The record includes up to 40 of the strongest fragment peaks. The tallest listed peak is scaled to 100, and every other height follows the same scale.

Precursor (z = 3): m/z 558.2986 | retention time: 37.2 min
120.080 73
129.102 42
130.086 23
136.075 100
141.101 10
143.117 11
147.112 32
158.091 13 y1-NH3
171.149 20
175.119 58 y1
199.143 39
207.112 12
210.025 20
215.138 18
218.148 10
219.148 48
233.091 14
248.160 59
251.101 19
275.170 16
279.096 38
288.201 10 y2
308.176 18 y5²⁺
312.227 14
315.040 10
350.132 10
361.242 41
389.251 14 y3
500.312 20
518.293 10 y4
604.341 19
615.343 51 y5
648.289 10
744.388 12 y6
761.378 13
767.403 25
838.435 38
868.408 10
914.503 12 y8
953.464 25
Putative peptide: SKQTNVTGLEPETLR
Assignment confidence: 99%
Lower-ranked matches: none close
Calculated mass: 1671.8792 Da; Precursor mass error: -3.1 ppm; Explained intensity: 19%; Bond coverage: 7 of 14; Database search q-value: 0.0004; Source protein: Acetoacetate metabolism regulatory protein AtoC (atoC, A0A0K2GCK2); Position in protein: 336-350; Organism: Nitrospira moscoviensis; Neutral mass: 1671.874 Da; Order not shown by the fragments: S1-T7, G8-L9

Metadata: The sample analysed here came from Nitrospira moscoviensis. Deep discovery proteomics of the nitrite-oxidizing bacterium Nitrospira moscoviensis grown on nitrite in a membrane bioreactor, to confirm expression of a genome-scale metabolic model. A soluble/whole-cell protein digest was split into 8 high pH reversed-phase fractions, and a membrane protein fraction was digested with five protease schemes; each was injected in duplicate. For digestion, trypsin was used. The spectra were recorded on Q Exactive.